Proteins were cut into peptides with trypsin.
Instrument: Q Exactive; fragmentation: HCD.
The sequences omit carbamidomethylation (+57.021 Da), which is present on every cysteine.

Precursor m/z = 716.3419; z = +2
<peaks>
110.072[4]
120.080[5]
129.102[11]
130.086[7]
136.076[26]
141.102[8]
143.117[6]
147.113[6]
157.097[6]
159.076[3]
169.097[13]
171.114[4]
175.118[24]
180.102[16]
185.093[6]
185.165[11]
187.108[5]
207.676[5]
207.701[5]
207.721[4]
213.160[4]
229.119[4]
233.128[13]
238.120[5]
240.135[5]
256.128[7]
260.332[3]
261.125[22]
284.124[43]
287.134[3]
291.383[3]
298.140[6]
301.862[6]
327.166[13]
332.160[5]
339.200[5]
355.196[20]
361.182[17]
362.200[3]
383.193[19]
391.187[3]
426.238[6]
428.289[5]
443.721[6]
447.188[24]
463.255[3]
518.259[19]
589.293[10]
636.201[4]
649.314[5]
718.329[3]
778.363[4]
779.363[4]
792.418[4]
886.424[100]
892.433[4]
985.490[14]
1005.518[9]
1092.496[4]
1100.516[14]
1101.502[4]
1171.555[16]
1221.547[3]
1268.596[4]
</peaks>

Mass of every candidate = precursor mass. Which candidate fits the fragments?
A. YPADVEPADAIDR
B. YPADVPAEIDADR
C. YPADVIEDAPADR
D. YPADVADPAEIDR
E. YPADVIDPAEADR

B, which is YPADVPAEIDADR. The number of matched b and y ions is 11 for A, 13 for B, 11 for C, 10 for D and 11 for E.

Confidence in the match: 0.99
Assignments: 136.08 (Imm-Y), 141.10 (int PA-CO), 169.10 (int PA), 175.12 (y(1)), 229.12 (int ID), 233.13 (a(2)), 261.13 (b(2)), 284.12 (int PAD), 298.14 (int PAE), 332.16 (b(3)), 361.18 (y(3)), 383.19 (int PADV), 443.72 (y(8)++), 447.19 (b(4)), 589.29 (y(5)), 718.33 (y(6)), 886.42 (y(8)), 985.49 (y(9)), 1100.52 (y(10)), 1171.56 (y(11)), 1268.60 (y(12))